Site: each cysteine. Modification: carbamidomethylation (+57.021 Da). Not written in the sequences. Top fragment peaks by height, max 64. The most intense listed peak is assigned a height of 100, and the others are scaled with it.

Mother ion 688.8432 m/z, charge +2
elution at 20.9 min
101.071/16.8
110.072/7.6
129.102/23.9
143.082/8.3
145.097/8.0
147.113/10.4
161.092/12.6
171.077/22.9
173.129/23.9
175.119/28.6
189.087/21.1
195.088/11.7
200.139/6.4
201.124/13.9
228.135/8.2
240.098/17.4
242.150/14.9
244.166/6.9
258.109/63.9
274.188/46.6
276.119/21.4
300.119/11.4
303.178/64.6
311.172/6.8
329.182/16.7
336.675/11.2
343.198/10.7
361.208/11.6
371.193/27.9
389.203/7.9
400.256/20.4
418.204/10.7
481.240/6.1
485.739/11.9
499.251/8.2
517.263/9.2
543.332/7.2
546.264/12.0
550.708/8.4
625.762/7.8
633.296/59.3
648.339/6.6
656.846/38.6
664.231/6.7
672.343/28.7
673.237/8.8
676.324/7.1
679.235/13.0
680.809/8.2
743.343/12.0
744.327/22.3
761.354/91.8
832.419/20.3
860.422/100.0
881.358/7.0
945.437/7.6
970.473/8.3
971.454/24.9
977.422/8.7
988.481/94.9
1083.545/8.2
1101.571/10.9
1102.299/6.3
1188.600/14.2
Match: TSSIQVQSQDQR [99%]
PTMs: none
Chemical formula: C54H93N19O23
Monoisotopic mass: 1375.6692 Da
Precursor mass error: +1.9 ppm
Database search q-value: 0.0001
Precursor neutral mass: 1375.672 Da
Ions assigned: 175.12 is y1; 303.18 is y2; 418.20 is y3; 546.26 is y4; 633.30 is y5; 761.35 is y6; 860.42 is y7; 988.48 is y8; 1101.57 is y9; 1188.60 is y10; 189.09 is b2; 276.12 is b3; 389.20 is b4; 517.26 is b5; 743.34 is y6-H2O; 744.33 is y6-NH3; 970.47 is y8-H2O; 971.45 is y8-NH3; 485.74 is y8-H2O^2; 1083.55 is y9-H2O; 171.08 is b2-H2O; 258.11 is b3-H2O; 371.19 is b4-H2O; 499.25 is b5-H2O; 161.09 is a2; 361.21 is a4; 173.13 is internal SI-CO; 200.14 is internal QV-CO; 201.12 is internal SI; 228.14 is internal QV; 242.15 is internal IQ; 311.17 is internal SIQ-H2O; 329.18 is internal SIQ; 101.07 is Q immonium

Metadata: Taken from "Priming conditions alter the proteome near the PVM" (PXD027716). This sample is of Mus musculus origin. Sample conditions: strain: T. gondii ME49 expressing GFP and luciferase; material: bone marrow-derived dendritic cells; treatment: Toxoplasma gondii infection; time: 2 h post-infection. The protein sample was treated with trypsin for digestion. Instrument: Q Exactive HF, HCD.